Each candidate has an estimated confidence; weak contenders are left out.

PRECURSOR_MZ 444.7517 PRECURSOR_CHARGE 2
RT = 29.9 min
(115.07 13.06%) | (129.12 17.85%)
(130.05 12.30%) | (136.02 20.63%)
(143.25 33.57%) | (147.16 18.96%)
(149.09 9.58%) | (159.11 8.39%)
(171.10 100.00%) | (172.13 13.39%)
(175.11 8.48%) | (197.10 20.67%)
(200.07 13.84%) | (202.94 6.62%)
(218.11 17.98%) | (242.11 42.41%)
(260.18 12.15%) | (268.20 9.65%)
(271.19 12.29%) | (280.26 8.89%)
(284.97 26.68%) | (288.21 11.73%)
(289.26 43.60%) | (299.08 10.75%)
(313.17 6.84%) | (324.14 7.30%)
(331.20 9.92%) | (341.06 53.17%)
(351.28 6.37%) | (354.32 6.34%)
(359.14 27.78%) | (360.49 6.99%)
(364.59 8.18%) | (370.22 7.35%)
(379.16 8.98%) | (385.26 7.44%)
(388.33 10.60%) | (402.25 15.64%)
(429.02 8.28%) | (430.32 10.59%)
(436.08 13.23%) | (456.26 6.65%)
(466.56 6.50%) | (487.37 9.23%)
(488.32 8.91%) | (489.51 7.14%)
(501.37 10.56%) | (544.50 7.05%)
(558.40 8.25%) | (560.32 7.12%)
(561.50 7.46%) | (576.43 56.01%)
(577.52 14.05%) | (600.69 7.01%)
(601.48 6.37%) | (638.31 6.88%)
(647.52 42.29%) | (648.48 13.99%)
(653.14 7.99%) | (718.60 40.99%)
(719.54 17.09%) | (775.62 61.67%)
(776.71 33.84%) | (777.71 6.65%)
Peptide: LGAAMGVAAK - confident
Error: -1.2 ppm | Bonds covered: 8 of 9 | Neutral mass: 887.489 Da | Stretches of unproven order: M5-G6
Peak labels: 147.16 is y1 | 218.11 is y2 | 289.26 is y3 | 388.33 is y4 | 576.43 is y6 | 647.52 is y7 | 718.60 is y8 | 775.62 is y9 | 171.10 is b2 | 242.11 is b3 | 313.17 is b4 | 501.37 is b6 | 129.12 is y1-H2O | 271.19 is y3-H2O | 370.22 is y4-H2O | 143.25 is a2 | 436.08 is parent-H2O²⁺ | 577.52 is y6+i | 648.48 is y7+i | 719.54 is y8+i | 776.71 is y9+i

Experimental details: Biological source: Methylorubrum extorquens PA1. The sample: strain: PA1; material: bacterial cells. Protein cleavage by trypsin. Mass spectrometer: Orbitrap Fusion. Fragmentation method: HCD. Fragments were measured at unit resolution, so match them within 0.5 m/z.